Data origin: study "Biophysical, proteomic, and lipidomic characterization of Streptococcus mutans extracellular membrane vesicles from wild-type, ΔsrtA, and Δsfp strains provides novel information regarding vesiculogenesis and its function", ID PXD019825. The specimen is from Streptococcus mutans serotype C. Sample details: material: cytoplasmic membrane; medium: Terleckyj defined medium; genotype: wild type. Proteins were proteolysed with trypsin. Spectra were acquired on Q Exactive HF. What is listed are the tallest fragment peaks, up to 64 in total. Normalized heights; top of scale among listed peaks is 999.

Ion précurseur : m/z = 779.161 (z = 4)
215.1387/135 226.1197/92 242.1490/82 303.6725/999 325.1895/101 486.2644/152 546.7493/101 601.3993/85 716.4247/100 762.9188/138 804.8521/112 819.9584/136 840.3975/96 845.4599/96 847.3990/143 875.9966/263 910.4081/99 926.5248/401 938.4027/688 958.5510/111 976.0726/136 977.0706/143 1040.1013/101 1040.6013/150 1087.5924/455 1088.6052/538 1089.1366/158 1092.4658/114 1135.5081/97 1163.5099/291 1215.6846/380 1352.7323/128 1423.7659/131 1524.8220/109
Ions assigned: 938.4027 b7, 1088.6052 y20 2+, 1087.5924 y9, 926.5248 y16 2+, 1215.6846 y10, 1163.5099 b10, 875.9966 y15 2+, 486.2644 b4, 1040.6013 y19 2+ M+1, 762.9188 y13 2+, 976.0726 y17 2+, 215.1387 int. TL, 1423.7659 y12, 1352.7323 y11, 1092.4658 b9, 958.5510 y8, 1524.8220 y13, 546.7493 b9 2+, 1040.1013 y19 2+, 716.4247 y6, 910.4081 a7, 1135.5081 a10, 845.4599 y7, 601.3993 y5
What it could be:
#1 SREIYEC(+57.02)PGAVTLLTAHKEIEDITLVR (prob. 0.99)
Mods: carbamidomethylation on C7 | Explained intensity: 71% | Bond coverage: 16 of 26 | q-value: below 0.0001 | Protein: Argininosuccinate synthase (argG, Q8CWZ0) | Location: 266-292 | Protein's organism: Streptococcus mutans | Neutral mass: 3112.615 Da